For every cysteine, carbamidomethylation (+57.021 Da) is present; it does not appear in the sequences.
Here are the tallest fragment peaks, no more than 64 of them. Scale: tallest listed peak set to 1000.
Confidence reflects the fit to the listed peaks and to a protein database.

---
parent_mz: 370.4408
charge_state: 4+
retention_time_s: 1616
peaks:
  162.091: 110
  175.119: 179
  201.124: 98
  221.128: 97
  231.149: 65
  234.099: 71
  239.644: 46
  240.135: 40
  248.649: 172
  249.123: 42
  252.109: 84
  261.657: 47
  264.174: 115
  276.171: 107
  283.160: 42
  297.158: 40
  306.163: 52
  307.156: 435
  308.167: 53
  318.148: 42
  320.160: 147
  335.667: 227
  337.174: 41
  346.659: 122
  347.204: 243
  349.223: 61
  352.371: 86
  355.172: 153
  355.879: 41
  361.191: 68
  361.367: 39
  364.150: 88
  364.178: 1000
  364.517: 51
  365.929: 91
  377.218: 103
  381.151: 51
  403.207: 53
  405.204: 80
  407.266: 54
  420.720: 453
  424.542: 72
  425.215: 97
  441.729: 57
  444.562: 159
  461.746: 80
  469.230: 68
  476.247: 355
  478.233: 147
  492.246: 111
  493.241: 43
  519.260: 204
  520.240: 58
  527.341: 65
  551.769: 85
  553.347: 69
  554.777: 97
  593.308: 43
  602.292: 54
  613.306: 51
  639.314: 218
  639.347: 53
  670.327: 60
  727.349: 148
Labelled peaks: y1 +R = 175.119; y3 +TA = 347.204; y4 +E = 476.247; y5 +H = 613.306; y5^2 = 307.156; y6 +G = 670.327; y6^2 = 335.667; y7 +G = 727.349; y7^2 = 364.178; y8^2 +L = 420.720; y9^2 +D = 478.233; y10^2 +F = 551.769; y11^2 +T = 602.292; y12^3 +K = 444.562; b2 +FK = 276.171; b3 +T = 377.218; b5 +FD = 639.314; b5^2 = 320.160; y7-18^2 = 355.172; y9-18^2 = 469.230; b8-17^2 = 425.215; a3 = 349.223; int. TF-28 = 221.128; int. TF = 249.123; int. GGH = 252.109; int. TFD = 364.150; int. GGHE = 381.151; int. KTFD = 492.246
Shortlist:
1. FKTFDLGGHETAR - near certain, 99%
Mods: none | Molecular formula: C66H99N19O20 | Calculated mass: 1477.7314 Da | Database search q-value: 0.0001 | Taxon: Toxoplasma gondii | Precursor neutral mass: 1477.734 Da

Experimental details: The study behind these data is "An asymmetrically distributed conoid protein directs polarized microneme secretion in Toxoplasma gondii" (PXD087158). Sample organism: Toxoplasma gondii ME49. Recorded for this sample: extract: streptavidin enrichment of biotinylated proteins, in-gel tryptic digest. Peptides were produced with trypsin as the protease.